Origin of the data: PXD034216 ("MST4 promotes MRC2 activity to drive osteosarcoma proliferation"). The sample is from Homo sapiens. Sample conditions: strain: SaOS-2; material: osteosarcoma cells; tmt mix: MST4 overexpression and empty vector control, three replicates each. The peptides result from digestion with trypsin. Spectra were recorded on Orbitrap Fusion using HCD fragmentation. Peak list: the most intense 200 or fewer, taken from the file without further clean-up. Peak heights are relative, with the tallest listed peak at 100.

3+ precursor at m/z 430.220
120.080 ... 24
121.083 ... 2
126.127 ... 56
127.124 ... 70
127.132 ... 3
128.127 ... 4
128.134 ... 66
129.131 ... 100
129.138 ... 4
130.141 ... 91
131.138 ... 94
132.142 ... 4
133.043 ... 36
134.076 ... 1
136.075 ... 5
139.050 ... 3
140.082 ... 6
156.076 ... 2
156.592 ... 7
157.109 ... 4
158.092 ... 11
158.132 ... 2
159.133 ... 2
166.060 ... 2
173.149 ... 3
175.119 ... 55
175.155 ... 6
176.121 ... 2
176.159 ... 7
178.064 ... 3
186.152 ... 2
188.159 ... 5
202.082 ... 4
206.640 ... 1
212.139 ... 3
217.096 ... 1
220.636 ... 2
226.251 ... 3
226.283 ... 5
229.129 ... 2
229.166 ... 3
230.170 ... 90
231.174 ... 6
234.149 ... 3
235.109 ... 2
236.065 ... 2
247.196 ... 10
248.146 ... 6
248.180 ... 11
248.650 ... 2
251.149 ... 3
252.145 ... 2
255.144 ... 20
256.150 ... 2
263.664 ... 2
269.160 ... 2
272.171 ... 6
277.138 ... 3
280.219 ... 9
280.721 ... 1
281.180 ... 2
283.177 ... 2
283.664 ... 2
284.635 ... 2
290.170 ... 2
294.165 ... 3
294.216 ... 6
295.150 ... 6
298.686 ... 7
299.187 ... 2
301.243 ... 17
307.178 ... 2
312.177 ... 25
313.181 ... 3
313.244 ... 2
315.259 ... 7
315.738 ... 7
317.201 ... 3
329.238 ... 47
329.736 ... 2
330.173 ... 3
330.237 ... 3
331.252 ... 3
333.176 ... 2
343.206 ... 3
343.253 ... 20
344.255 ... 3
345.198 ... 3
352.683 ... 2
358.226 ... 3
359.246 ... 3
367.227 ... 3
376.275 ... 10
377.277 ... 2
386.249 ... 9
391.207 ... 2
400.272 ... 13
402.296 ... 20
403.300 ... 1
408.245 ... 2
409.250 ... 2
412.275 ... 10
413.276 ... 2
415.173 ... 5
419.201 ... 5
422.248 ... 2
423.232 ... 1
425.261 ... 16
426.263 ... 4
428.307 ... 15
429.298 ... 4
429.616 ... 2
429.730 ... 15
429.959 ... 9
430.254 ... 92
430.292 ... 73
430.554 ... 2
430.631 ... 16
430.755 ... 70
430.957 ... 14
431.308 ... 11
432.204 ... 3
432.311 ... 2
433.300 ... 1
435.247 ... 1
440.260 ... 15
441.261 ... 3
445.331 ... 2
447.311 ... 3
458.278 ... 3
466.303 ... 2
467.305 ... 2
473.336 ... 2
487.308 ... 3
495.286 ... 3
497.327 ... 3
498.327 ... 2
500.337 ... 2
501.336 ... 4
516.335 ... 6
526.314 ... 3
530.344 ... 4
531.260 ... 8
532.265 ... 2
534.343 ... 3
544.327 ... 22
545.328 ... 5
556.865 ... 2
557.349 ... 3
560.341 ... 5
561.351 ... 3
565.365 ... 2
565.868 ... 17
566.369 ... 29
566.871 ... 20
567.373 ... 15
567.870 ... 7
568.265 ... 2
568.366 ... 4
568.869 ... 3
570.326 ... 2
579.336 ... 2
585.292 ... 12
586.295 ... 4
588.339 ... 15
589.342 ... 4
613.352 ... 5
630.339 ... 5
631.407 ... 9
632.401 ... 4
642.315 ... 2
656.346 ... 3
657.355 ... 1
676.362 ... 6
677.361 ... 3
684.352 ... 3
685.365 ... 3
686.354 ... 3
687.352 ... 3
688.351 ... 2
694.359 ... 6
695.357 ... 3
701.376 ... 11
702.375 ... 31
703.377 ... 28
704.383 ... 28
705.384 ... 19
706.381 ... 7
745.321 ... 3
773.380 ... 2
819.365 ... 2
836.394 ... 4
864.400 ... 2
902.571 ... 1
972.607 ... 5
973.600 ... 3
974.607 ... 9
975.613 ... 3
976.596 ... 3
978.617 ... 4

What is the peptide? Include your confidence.
[+229.1629]-ISNC[+57.0215]C[+57.0215]IHR, almost certain, 99%

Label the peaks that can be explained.
126.13 -> reporter; 127.12 -> reporter; 127.13 -> reporter; 128.13 -> reporter; 128.13 -> reporter; 129.13 -> reporter; 129.14 -> reporter; 130.14 -> reporter; 131.14 -> reporter; 132.14 -> reporter 13C; 133.04 -> immonium C(cam); 156.59 -> y2^2+; 157.11 -> y1-H2O; 158.09 -> y1-NH3; 175.12 -> y1; 176.12 -> y1 13C; 230.17 -> cleaved tag; 231.17 -> cleaved tag 13C; 284.64 -> y4-NH3^2+; 294.17 -> y2-H2O; 295.15 -> y2-NH3; 312.18 -> y2; 313.18 -> y2 13C; 315.26 -> a1; 343.25 -> b1; 344.26 -> b1 13C; 412.28 -> b2-H2O; 413.28 -> b2-H2O 13C; 425.26 -> y3; 426.26 -> y3 13C; 516.34 -> a3; 526.31 -> b3-H2O; 544.33 -> b3; 545.33 -> b3 13C; 568.27 -> y4-NH3; 585.29 -> y4; 586.30 -> y4 13C; 686.35 -> b4-H2O; 745.32 -> y5